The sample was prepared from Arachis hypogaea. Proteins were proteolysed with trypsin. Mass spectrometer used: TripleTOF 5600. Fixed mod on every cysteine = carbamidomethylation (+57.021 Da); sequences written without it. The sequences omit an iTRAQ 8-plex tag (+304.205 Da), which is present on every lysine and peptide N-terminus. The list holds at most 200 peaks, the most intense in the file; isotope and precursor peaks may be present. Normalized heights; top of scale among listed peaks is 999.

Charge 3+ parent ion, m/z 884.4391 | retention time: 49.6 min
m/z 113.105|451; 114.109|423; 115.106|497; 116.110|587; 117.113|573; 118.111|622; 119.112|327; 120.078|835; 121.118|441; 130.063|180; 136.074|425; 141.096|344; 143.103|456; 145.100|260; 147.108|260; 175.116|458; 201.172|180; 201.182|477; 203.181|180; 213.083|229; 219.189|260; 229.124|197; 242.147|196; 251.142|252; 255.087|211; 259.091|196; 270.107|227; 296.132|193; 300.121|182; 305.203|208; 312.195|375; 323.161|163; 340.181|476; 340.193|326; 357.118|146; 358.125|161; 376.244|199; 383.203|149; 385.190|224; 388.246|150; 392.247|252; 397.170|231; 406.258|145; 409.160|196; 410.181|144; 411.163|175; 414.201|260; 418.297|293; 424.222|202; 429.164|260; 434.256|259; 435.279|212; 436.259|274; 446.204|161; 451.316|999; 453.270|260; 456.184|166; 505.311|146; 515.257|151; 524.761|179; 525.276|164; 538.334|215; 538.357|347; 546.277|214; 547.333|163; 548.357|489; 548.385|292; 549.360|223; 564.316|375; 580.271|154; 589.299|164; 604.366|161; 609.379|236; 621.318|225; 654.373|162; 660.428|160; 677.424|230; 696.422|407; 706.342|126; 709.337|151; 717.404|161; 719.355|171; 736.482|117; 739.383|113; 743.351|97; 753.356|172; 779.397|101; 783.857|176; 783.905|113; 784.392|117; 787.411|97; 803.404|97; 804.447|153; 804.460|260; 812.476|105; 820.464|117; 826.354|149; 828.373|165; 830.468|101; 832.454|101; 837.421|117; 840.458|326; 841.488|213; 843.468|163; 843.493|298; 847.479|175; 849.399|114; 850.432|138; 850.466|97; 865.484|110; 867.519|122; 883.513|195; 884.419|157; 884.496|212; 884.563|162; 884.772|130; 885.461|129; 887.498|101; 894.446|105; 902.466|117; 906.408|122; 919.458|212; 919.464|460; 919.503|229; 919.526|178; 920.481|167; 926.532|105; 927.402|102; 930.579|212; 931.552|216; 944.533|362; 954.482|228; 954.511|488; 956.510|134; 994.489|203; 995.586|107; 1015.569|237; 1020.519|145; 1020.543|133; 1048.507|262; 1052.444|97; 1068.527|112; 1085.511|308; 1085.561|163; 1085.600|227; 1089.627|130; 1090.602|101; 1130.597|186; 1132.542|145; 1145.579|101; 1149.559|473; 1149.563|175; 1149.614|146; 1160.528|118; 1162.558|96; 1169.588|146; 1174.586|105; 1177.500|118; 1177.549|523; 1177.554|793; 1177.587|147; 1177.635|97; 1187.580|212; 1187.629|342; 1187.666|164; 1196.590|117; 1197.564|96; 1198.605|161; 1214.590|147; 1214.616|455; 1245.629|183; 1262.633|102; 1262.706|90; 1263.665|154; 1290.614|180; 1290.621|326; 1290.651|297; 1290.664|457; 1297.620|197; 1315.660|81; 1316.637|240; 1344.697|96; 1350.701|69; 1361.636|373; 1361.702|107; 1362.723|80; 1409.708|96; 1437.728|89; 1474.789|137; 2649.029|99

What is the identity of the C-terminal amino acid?
Residue: arginine (R).

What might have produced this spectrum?
LRDDDEELFEMNYIEFIR (99%)

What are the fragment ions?
  113.105 reporter ion
  114.109 reporter ion
  115.106 reporter ion
  116.110 reporter ion
  117.113 reporter ion
  118.111 reporter ion
  119.112 reporter ion
  121.118 reporter ion
  136.074 Imm-Y
  175.116 y1+
  418.297 b1+
  435.279 y3+
  524.761 b6++
  564.316 y4+
  580.271 b7-H2O++
  719.355 b9++
  787.411 b4-NH3+
  804.460 b4+
  840.458 y6+
  849.399 b11++
  902.466 b5-NH3+
  906.408 b12++
  919.464 b5+
  954.511 y7+
  1020.519 a6+
  1048.507 b6+
  1068.527 y8-NH3+
  1085.561 y8+
  1149.563 a7+
  1160.528 b7-NH3+
  1177.554 b7+
  1196.590 y9-H2O+
  1197.564 y9-NH3+
  1214.590 y9+
  1290.651 b8+
  1361.636 y10+
  1409.708 a9+
  1437.728 b9+

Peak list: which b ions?
b1, b4, b5, b6, b7, b8, b9, b11 and b12.

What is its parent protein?
Importin N-terminal domain-containing protein (Ahy_A06g027687, A0A445CPG8), residues 367 to 384 (shared; other genes: 1).